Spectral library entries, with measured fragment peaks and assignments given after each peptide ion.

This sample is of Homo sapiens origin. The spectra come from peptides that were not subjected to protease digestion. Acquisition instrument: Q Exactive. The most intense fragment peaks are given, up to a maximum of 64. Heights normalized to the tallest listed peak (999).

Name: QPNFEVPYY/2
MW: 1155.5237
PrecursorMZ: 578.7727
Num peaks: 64
120.077 206
123.044 38
129.102 45
132.102 27
133.086 47
136.076 588 Imm-Y
147.044 27
165.055 417
166.086 77
182.081 630 y1
208.108 111 b2-H2O
209.093 45 b2-NH3
212.103 61 internal PN
218.137 56
226.119 26 b2
233.129 589 internal PY-CO
246.132 27
261.123 383 internal PY
262.119 39 internal NF
277.119 71 internal FE
323.135 285 b3-NH3
345.145 236 y2
359.172 67 internal PNF
374.135 36
376.187 52 internal FEV
391.161 148 internal NFE
425.184 28
433.259 103
442.204 627
469.220 30 b4-H2O
470.204 384 b4-NH3
487.228 32 b4
488.214 140 internal PNFE
489.250 56
490.232 49 internal NFEV
570.266 113
582.220 91
587.283 127 internal PNFEV
588.277 40 a5
592.321 32
598.262 356 b5-H2O
599.249 545 b5-NH3
604.312 32
616.274 287 b5
635.279 30
669.337 162
670.326 62
675.374 29
687.349 105 a6
697.330 856 b6-H2O
715.340 999 b6
762.401 62
763.409 125
794.389 26 b7-H2O
795.376 26
816.365 38
909.469 36
910.482 135
929.454 200
957.446 143 b8-H2O
989.517 33
991.506 27
1007.545 155
1137.566 102
How sure: 99%

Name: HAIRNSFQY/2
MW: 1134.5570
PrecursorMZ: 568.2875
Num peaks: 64
120.078 75 Imm-F
129.102 41
136.076 52 Imm-Y
149.027 29
157.097 31
166.053 385
181.108 34 a2
182.082 43 y1
195.077 32
204.134 31
209.104 106 b2
213.087 109
219.150 38
237.135 41
259.076 49
277.085 143
285.135 25
292.130 29 y2-H2O
295.096 44
313.125 27
342.114 25
365.193 33
384.203 304
396.147 24
412.705 25
413.722 55 b7++
422.234 47
454.235 34
455.278 31
463.751 47
483.271 179
487.283 90
492.997 59
503.761 43
512.266 32
550.269 23
559.776 58 p-NH3++
560.288 37
611.331 143
628.359 32
679.356 23 b6
705.335 32
722.363 27
723.352 35
724.380 37
739.391 172
796.410 23
798.442 129 a7
814.382 29 y6
817.429 33
822.426 141
826.434 128 b7
840.437 61
910.455 32 y7-NH3
927.466 134 y7
951.464 61
954.497 198 b8
969.481 142
972.517 28
981.473 39 y8-NH3
998.506 246 y8
1006.521 35
1136.620 999
1517.806 47
How sure: 99%

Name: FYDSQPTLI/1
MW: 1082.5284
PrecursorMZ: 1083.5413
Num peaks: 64
120.079 36 Imm-F
136.075 28 Imm-Y
138.055 104
152.057 28
168.066 47
181.097 39 internal PT-H2O
199.108 107 internal PT
203.066 26 internal DS
204.086 87
216.098 39 internal SQ
245.186 88 y2
254.150 46
283.144 128 a2
294.181 114 internal PTL-H2O
311.139 113 b2
312.191 132 internal PTL
313.115 35 internal DSQ-H2O
331.125 67 internal DSQ
366.138 56
369.177 123
395.229 26
413.240 34
421.136 32
423.225 27
425.275 78 y4-H2O
426.165 205 b3
427.219 38
443.286 999 y4
476.177 33
478.192 57
494.182 63
512.211 53
513.199 86 b4
530.225 120
534.256 437
553.336 54 y5-H2O
571.344 27 y5
596.234 26
606.221 26
613.262 41 a5
622.325 32
623.246 124 b5-H2O
624.230 32 b5-NH3
641.256 242 b5
642.308 33
709.322 46
719.338 37
723.295 26
737.354 89
773.405 80 y7
775.327 46
803.323 130
821.350 85 b7-H2O
823.380 58
839.352 44 b7
841.411 39
916.422 34
934.430 125 b8-H2O
935.421 26 b8-NH3
952.436 140 b8
1017.512 42
1018.513 58
1040.505 29
1065.536 49
How sure: 99%

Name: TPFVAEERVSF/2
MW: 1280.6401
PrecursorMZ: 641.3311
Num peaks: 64
120.074 81
126.055 25
129.102 61
136.076 89
146.060 107
166.053 24
166.086 35 y1
169.134 25
171.113 125 a2
175.086 43
182.081 39
197.128 34
199.108 100 b2
201.123 24
213.087 25
217.134 95 internal PF-CO
219.149 89 internal FV-CO
220.084 45
222.094 24
231.043 24
231.113 29
233.127 24
245.128 112 internal PF
247.144 34 internal FV
253.119 26 y2
266.149 36
284.160 62
344.197 91 internal PFV
346.176 176 b3
359.170 84
404.176 54
411.136 35
417.247 36 a4
431.230 44
441.175 91
445.244 58 b4
459.691 27
486.715 46
495.229 39
508.289 33 y4
531.292 35
533.290 44
542.232 24
558.790 25 b10++
590.802 66 y10++
613.289 34
614.330 25
624.314 47
625.297 66
637.330 149 y5
724.344 39
766.372 212 y6
790.314 78
809.492 24
833.364 71
837.409 999 y7
850.472 26
918.370 121
935.397 42
936.480 576 y8
1017.441 37
1083.549 615 y9
1093.512 28
1159.807 27
How sure: 99%

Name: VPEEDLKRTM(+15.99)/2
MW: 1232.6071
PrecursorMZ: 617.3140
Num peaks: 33
152.057 10
169.133 28 a2
197.128 31 b2
199.108 26 internal PE-CO
227.103 38 internal PE
326.169 13 b3
356.145 27 internal PEE
423.202 22 y3
471.170 21 internal PEED
519.250 20 y8++
551.298 33 y4
570.244 14 b5
608.305 17 p-H2O++
608.796 16 p-NH3++
664.379 36 y5
694.306 10
779.403 92 y6
801.459 13
829.815 11
844.449 30 y7-CH4SO
890.448 18 y7-H2O
891.426 13 y7-NH3
908.454 155 y7
973.496 50 y8-CH4SO
1019.489 15 y8-H2O
1037.492 176 y8
1070.545 219 y9-CH4SO
1071.528 19
1098.525 40
1116.536 53 y9-H2O
1134.544 999 y9
1169.619 121
1233.612 491 p
How sure: 99%

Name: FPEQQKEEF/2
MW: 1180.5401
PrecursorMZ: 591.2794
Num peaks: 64
120.075 314
129.103 280
133.086 47
136.076 49
166.086 185 y1
199.108 71 internal PE-CO
201.124 98
217.134 148 a2
227.102 105 internal PE
229.118 113
245.128 92 b2
260.198 66
267.078 44
277.118 239 y2-H2O
355.163 52 internal PEQ
426.693 45
434.738 60
483.220 67 internal PEQQ
494.741 61
552.266 119 y4
559.305 69
570.374 52
582.298 66
611.315 69 internal PEQQK
625.291 79
630.289 85 b5
634.305 79
643.302 105
662.313 44 y5-H2O
680.325 47 y5
685.397 133
701.467 162
722.354 65
740.348 73
758.380 50 b6
759.353 49
772.346 118
781.372 115
790.371 67 y6-H2O
791.359 126 y6-NH3
808.389 88 y6
816.493 310
840.402 54
851.370 72
858.405 50
869.410 461 b7-H2O
870.392 71 b7-NH3
882.423 68
887.413 267 b7
888.403 56
904.397 61
904.419 71
919.412 134 y7-H2O
922.403 103
937.428 219 y7
953.457 217
999.431 51 b8-NH3
1016.442 430
1031.513 73
1033.476 45
1034.473 999 y8
1035.490 57
1068.509 55
1181.588 477
How sure: 99%